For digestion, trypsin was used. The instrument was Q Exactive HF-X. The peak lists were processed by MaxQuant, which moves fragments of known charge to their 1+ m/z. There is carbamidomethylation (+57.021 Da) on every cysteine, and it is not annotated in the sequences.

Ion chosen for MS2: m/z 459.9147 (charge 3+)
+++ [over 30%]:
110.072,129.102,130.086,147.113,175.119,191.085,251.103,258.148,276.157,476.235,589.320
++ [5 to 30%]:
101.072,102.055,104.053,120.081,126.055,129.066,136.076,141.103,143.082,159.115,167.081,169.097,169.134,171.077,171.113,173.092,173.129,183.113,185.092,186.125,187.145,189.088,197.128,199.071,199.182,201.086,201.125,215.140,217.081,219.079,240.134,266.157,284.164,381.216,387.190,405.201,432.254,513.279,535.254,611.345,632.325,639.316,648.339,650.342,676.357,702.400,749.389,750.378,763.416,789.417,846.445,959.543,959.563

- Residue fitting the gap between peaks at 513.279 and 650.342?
  Gap: 137.063 | Match: histidine (H) | Residue mass: 137.059

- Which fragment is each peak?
  147.113 = y1 +K, 513.279 = y4 +TQH, 650.342 = y5 +H, 763.416 = y6 +L, 959.543 = y8 +PV, 589.320 = y10(2+) +MS, 201.125 = b2 +IS, 129.102 = y1-18, 130.086 = y1-17, 632.325 = y5-18, 183.113 = b2-18, 173.129 = a2, 101.072 = imm Q, 104.053 = imm M, 110.072 = imm H

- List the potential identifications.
  ISMSPVLHTQHK (prob. 99%)

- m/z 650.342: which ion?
  m/z: 650.342 | Ion: y5 | Description: the last 5 residues (HTQHK), charge 1+